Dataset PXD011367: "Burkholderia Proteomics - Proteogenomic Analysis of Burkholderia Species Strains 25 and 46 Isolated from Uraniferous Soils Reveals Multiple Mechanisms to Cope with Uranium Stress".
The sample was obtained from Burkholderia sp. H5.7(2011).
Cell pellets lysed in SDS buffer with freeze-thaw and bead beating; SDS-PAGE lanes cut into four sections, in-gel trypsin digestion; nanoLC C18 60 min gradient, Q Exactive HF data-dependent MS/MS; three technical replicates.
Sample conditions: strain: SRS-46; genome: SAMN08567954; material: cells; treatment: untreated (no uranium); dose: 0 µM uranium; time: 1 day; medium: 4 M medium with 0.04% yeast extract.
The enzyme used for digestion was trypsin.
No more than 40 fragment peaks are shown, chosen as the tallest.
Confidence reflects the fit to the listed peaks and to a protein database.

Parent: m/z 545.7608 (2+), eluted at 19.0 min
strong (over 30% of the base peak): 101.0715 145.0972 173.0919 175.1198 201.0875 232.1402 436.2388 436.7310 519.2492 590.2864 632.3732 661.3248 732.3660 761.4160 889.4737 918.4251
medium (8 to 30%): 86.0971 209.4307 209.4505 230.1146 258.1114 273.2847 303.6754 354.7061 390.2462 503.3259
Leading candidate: TAGEAAATADGR (0.99)
PTMs: none
Formula: C42H71N15O19
Theoretical neutral mass: 1089.5051 Da
Mass error: +1.8 ppm
Matched intensity: 57%
Cleavages seen: 8 of 11
Residues whose order the peaks leave open: T1-A2, T8-D10
Marked peaks:
a2 145.0972
b2 173.0919
y1 175.1198
b3 230.1146
y2 232.1402
y5 519.2492
y6 590.2864
y7 661.3248
y8 732.3660
y10 918.4251
Apparently also in the isolation window: AEQEEISKR/2 at m/z 545.28, with b2 201.0875, y3 390.2462, y4 503.3259, y5 632.3732, y6 761.4160, y7 889.4737